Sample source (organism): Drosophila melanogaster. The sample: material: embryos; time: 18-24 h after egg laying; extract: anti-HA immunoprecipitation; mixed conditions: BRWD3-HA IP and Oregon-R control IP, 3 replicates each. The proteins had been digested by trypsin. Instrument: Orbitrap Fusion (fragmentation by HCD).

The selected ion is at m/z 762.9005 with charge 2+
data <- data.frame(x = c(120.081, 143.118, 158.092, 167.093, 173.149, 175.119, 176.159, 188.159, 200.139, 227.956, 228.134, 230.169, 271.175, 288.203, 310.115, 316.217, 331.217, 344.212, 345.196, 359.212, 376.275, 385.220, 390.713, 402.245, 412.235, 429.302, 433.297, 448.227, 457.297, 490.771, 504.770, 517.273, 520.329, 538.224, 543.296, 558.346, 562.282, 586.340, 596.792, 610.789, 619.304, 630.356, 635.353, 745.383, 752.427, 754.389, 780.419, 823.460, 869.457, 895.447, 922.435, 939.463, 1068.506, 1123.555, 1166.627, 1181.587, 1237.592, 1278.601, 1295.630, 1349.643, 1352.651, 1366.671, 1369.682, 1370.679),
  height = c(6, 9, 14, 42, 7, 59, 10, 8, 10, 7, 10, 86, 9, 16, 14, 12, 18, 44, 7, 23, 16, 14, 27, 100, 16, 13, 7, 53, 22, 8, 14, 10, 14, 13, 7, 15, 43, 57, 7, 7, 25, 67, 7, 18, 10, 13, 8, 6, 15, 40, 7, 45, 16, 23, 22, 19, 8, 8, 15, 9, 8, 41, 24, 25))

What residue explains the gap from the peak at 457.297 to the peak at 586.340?
The match is glutamate (E): gap 129.043, residue mass 129.043.

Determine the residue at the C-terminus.
R, that is, arginine.

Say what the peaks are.
y_1 at 175.12, y_2 at 288.20, y_3 at 402.25, y_4 at 517.27, y_5 at 630.36, y_6 at 745.38, y_7 at 939.46, y_8 at 1068.51, y_9 at 1181.59, b_1 at 344.21, b_2 at 457.30, b_3 at 586.34, b_4 at 780.42, b_5 at 895.45, b_5^2 at 448.23, b_6^2 at 504.77, b_7 at 1123.56, b_7^2 at 562.28, b_8 at 1237.59, b_8^2 at 619.30, y_1-NH3 at 158.09, y_2-NH3 at 271.18, y_3-NH3 at 385.22, y_7-NH3 at 922.44, b_8-NH3^2 at 610.79, a_1 at 316.22, a_2 at 429.30, a_3 at 558.35, a_4 at 752.43, precursor-NH3^2 at 754.39, int NL-CO at 200.14, int NL at 228.13, int H(+57.02)D at 310.12, int H(+57.02)DLD at 538.22, whole tag at 230.17

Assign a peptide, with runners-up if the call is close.
(+229.16)-NLEH(+57.02)DLDNLR (prob. 90%)

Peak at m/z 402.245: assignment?
Peak at m/z 402.245, assigned y_3: the last 3 residues (NLR), charge 1+.

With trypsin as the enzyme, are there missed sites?
Zero missed sites.